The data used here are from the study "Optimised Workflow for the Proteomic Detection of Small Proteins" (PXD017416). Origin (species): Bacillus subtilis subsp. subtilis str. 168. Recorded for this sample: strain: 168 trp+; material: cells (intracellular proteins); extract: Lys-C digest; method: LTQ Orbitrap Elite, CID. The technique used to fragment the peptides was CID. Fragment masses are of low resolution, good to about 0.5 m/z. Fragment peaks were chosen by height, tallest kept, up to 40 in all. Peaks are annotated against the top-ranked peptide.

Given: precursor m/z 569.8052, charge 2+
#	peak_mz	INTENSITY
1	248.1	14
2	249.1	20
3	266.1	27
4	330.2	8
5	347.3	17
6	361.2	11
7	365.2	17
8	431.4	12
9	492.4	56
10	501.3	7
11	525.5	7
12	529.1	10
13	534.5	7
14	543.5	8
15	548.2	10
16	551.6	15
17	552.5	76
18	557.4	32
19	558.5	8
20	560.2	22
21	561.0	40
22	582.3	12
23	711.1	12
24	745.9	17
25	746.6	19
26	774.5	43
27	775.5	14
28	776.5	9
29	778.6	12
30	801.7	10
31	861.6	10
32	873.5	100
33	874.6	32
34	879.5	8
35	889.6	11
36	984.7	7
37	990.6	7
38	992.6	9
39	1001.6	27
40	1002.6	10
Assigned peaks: 248.1 b2-H2O, 249.1 b2-NH3, 266.1 b2, 347.3 b3-H2O, 361.2 y3, 365.2 b3, 492.4 y9-H2O^2+, 501.3 y9^2+, 557.4 y5, 558.5 y5 M+1, 561.0 parent-H2O^2+, 582.3 b5, 774.5 y7, 775.5 y7 M+1, 778.6 b7, 873.5 y8, 874.6 y8 M+1, 879.5 b8, 984.7 y9-NH3, 992.6 b9, 1001.6 y9, 1002.6 y9 M+1
Candidate sequences:
#1 HQVGC[Carbamidomethyl]PVTIK (99%)
Formula: C49H83N15O14S
Calculated mass: 1137.5965 Da
Explained intensity: 66%
Cleavages seen: 7 of 9
From protein: Homoserine dehydrogenase (hom, P19582)
Protein's organism: Bacillus subtilis
Specificity: one end was not made by the enzyme
Order taken from the database: G4-C5, P6-V7